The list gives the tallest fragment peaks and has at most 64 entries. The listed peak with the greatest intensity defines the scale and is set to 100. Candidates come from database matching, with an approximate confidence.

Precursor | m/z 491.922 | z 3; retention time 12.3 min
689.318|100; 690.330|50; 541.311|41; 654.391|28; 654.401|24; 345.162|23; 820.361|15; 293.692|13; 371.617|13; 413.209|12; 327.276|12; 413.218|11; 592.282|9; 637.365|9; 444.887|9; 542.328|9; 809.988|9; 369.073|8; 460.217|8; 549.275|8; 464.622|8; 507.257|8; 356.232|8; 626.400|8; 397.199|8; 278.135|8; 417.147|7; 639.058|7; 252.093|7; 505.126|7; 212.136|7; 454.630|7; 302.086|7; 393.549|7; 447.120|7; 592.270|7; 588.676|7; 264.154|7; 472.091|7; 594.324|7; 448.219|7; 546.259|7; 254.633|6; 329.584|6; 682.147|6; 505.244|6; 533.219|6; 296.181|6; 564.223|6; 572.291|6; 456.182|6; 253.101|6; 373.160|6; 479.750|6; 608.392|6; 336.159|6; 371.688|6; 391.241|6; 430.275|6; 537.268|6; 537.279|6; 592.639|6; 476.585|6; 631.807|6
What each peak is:
505.24: y4
592.27: y5
689.32: y6
345.16: y6^2+
820.36: y7
356.23: b3
541.31: b5
654.39: b6
336.16: y6-H2O^2+
637.37: b6-NH3
626.40: a6
413.22: int LNGQ
Match: KLNGQLMPSERNS [confident]
Intensity explained: 37%; Backbone bonds with an ion: 6 of 12; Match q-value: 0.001; Measured neutral mass: 1472.744 Da

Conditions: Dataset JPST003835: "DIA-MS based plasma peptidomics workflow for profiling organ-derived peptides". Sample source (organism): Mus musculus. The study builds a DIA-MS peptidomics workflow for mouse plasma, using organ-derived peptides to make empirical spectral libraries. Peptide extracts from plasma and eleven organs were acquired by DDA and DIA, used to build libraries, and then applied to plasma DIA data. Sample conditions: material: kidney; extract: endogenous peptide extract. Which protease was used? None; the peptides were measured undigested. These spectra were measured on timsTOF HT.